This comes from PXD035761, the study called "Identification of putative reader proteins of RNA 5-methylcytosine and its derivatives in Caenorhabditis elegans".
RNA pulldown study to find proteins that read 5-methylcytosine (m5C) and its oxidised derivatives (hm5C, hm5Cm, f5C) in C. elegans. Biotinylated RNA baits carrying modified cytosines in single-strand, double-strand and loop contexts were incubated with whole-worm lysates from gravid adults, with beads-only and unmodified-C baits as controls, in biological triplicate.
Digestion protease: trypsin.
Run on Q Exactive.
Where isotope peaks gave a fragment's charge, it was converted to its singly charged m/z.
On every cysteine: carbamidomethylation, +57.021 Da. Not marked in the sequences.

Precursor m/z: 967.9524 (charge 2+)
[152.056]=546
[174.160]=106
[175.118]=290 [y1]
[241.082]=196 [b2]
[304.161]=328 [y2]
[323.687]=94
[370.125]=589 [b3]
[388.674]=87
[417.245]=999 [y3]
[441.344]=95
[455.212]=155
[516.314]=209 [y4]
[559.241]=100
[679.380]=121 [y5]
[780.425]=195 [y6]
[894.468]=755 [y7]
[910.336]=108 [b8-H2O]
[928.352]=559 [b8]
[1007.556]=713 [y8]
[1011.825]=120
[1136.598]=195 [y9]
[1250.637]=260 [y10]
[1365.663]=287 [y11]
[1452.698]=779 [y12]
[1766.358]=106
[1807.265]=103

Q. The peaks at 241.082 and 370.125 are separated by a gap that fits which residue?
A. The gap is 129.043, which matches glutamate (E), residue mass 129.043.

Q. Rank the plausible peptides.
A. (pyro)-QEELSDNELNTYVIER (confidence 0.99)

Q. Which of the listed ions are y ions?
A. y1, y2, y3, y4, y5, y6, y7, y8, y9, y10, y11 and y12.

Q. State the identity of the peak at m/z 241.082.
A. m/z 241.082 = b2; the first 2 residues (QE), charge 1+.

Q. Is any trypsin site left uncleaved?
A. No missed cleavages.

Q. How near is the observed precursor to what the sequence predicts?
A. The theoretical value, m/z 967.9525, yields a relative error of -0.1 ppm.